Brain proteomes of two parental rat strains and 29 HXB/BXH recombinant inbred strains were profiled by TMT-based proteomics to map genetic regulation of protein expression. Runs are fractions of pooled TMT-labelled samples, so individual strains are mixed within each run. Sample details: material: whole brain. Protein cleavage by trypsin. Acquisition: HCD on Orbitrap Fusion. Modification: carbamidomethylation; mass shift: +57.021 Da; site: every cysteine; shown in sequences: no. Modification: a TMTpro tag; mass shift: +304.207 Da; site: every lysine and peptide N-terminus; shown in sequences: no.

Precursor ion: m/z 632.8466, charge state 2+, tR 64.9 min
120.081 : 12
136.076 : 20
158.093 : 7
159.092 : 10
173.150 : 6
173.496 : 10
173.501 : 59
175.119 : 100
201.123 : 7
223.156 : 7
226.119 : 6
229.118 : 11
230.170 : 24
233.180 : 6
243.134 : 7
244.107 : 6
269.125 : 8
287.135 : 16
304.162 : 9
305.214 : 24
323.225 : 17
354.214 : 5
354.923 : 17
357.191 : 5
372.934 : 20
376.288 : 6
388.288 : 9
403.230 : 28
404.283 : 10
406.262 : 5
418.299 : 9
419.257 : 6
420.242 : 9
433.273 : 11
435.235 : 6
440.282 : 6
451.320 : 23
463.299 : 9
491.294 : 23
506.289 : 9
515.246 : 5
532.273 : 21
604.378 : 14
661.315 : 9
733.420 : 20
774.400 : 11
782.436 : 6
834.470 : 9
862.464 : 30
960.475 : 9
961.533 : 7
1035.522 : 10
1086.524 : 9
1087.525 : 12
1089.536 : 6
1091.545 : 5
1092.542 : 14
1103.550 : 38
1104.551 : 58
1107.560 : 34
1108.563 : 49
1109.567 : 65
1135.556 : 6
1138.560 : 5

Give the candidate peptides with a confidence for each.
WLEEVER
Confidence: confident, 99%

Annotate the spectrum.
175.12 [y1], 862.46 [b4], 403.23 [y3], 305.21 [whole tag], 491.29 [b1], 532.27 [y4], 733.42 [b3], 287.14 [y2-NH3], 604.38 [b2], 774.40 [y6], 159.09 [immonium W], 661.32 [y5], 304.16 [y2], 834.47 [a4], 463.30 [a1], 961.53 [b5], 158.09 [y1-NH3], 515.25 [y4-NH3]

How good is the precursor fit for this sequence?
Theoretical m/z 632.8465; mass error +0.2 ppm.